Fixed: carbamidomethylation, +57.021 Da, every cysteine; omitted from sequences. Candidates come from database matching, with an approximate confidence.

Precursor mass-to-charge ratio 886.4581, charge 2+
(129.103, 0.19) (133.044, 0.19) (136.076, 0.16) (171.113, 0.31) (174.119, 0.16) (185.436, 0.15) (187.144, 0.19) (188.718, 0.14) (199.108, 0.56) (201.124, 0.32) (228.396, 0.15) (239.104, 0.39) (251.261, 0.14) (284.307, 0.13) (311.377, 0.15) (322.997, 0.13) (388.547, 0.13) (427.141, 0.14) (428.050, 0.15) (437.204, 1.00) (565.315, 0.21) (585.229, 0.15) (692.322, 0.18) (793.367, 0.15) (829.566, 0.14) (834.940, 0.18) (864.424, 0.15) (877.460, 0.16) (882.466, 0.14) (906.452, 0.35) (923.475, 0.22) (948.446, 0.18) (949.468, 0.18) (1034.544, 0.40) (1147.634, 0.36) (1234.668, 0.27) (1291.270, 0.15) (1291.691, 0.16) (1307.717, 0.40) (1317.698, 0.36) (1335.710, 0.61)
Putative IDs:
  DICFRTLKLSTPTYG (0.99)
Mods: only the fixed ones
Calculated monoisotopic mass: 1770.8975 Da
Explained intensity: 64%
Bonds covered: 8 of 14
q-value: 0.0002
Precursor neutral mass: 1770.902 Da
Explained peaks: {"133.044": "C(cam) immonium", "136.076": "Y immonium", "171.113": "int TP-28", "199.108": "int TP", "201.124": "a2", "239.104": "y2", "437.204": "y4", "565.315": "b9-18^2+", "692.322": "b5", "793.367": "b6", "877.460": "precursor-18^2+", "906.452": "b7", "1034.544": "b8", "1147.634": "b9", "1234.668": "b10", "1307.717": "a11", "1317.698": "b11-18", "1335.710": "b11"}

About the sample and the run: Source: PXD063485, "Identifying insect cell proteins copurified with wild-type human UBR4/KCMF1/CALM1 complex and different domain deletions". Sample species: Trichoplusia ni. Recorded for this sample: strain: High Five cells; material: purified recombinant human UBR4/KCMF1/CALM1 complex with copurified insect proteins; extract: HisTrap affinity and size-exclusion purification. Digestion was done with Asp-N. The peptide ions were fragmented by HCD; the mass spectrometer was Orbitrap Exploris 480.